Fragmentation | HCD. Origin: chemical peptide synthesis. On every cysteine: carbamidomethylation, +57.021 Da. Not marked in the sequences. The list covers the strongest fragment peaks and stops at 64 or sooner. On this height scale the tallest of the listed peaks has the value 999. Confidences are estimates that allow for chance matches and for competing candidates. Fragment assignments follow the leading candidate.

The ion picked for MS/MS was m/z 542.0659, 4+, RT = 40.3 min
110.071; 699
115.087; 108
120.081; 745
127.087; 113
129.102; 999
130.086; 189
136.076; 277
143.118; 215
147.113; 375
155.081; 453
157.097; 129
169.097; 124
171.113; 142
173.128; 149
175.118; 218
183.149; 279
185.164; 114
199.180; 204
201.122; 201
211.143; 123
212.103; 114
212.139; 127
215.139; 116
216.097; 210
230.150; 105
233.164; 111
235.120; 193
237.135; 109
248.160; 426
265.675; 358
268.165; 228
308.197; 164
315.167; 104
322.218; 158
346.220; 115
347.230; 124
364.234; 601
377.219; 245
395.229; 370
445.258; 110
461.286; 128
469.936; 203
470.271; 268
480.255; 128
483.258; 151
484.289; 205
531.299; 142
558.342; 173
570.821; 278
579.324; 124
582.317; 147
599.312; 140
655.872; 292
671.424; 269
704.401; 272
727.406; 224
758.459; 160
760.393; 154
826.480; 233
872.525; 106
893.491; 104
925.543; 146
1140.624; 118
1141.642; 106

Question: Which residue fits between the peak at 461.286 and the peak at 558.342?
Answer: The gap equals 97.056 and corresponds to proline (P), which has a residue mass of 97.053.

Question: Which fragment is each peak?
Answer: 147.113 y1, 248.160 y2, 347.230 y3, 484.289 y4, 599.312 y5, 727.406 y6, 826.480 y7, 925.543 y8, 1140.624 y10, 570.821 y10^2+, 655.872 y12^2+, 704.401 y13^2+, 469.936 y13^3+, 364.234 b3, 461.286 b4, 558.342 b5, 671.424 b6, 758.459 b7, 129.102 y1-H2O, 130.086 y1-NH3, 230.150 y2-H2O, 346.220 b3-H2O, 199.180 a2, 268.165 internal-PGI, 308.197 internal-PPL, 315.167 internal-SQV, 395.229 internal-PPLS, 445.258 internal-LHPP, 480.255 internal-VKDH, 483.258 internal-PGISQ, 110.071 imm. H, 470.271 y13^3+ 13C

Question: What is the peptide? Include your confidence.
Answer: LLHPPLSPGISQVVKDHVTK
Estimated probability: 0.99
Other possibilities: none